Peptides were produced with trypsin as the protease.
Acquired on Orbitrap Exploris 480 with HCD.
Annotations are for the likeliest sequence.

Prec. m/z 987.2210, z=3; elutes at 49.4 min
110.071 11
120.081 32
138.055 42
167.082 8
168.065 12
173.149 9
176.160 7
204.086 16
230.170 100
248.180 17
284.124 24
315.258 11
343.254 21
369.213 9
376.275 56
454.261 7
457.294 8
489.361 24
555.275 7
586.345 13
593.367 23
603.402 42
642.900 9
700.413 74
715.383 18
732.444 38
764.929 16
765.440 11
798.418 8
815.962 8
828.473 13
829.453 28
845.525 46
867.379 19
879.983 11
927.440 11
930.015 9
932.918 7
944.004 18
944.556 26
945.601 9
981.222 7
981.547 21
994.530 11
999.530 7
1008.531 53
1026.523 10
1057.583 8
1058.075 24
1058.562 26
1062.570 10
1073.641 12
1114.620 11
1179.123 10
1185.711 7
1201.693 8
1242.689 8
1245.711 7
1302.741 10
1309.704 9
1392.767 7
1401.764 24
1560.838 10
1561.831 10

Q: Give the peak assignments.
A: [(376.28, "y1 +K[+229.1629]"), (489.36, "y2 +L"), (603.40, "y3 +N"), (732.44, "y4 +E"), (845.53, "y5 +L"), (1073.64, "y7 +EV"), (1201.69, "y8 +Q"), (1302.74, "y9 +T"), (1560.84, "y11 +EE"), (343.25, "b1 +[+229.1629]-L"), (457.29, "b2 +N"), (586.35, "b3 +E"), (715.38, "b4 +E"), (828.47, "b5 +L"), (1185.71, "b6 +K[+229.1629]"), (593.37, "b6++"), (642.90, "b7++ +V"), (700.41, "b8++ +D"), (764.93, "b9++ +E"), (829.45, "b10++ +E"), (879.98, "b11++ +T"), (944.00, "b12++ +Q"), (1008.53, "b13++ +E"), (1058.08, "b14++ +V"), (1114.62, "b15++ +L"), (1179.12, "b16++ +E"), (1057.58, "y14-H2O++"), (999.53, "b13-H2O++"), (315.26, "a1"), (981.22, "precursor-H2O+++"), (981.55, "precursor-NH3+++"), (230.17, "whole tag"), (1561.83, "y11 M+1")]

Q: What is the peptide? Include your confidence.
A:
#1 [+229.1629]-LNEELK[+229.1629]VDEETQEVLENLK[+229.1629] (prob. 99%)

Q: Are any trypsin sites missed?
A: n = 1; after K6.